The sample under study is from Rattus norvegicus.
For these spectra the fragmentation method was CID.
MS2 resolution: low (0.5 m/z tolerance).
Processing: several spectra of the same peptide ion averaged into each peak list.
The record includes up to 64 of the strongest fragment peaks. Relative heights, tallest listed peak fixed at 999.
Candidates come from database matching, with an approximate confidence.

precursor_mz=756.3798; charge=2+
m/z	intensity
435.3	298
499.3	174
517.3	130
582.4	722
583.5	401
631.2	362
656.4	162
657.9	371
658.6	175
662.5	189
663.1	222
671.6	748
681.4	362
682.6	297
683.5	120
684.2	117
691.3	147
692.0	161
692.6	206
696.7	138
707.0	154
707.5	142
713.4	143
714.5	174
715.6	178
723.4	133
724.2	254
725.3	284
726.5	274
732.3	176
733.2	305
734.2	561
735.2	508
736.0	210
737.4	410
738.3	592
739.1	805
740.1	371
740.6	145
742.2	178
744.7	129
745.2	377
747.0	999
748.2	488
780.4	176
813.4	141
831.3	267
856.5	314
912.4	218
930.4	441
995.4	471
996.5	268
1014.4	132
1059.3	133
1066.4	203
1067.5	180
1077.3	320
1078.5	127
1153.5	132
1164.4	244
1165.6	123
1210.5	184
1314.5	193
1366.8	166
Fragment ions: 435.3 -> y4, 582.4 -> y5 +F, 681.4 -> y6 +V, 780.4 -> y7 +V, 995.4 -> y9 +SQ, 1066.4 -> y10 +A, 1153.5 -> y11 +S, 1210.5 -> y12 +G, 671.6 -> y13^2 +M, 707.0 -> y14^2 +A, 517.3 -> b6, 732.3 -> b8 +SQ, 831.3 -> b9 +V, 930.4 -> b10 +V, 1077.3 -> b11 +F, 1164.4 -> b12 +S, 499.3 -> b6-H2O, 813.4 -> b9-H2O, 912.4 -> b10-H2O, 747.0 -> p-H2O^2, 996.5 -> y9 13C, 1078.5 -> b11 13C, 1165.6 -> b12 13C
Call: VAMGSASQVVFSNSK, 99%
Mods: none | Calculated mass: 1510.7450 Da | Matched intensity: 39% | Backbone bonds with an ion: 11 of 14 | Protein's organism: Rattus norvegicus | Order not fixed by the main ion series: S7-Q8, N13-K15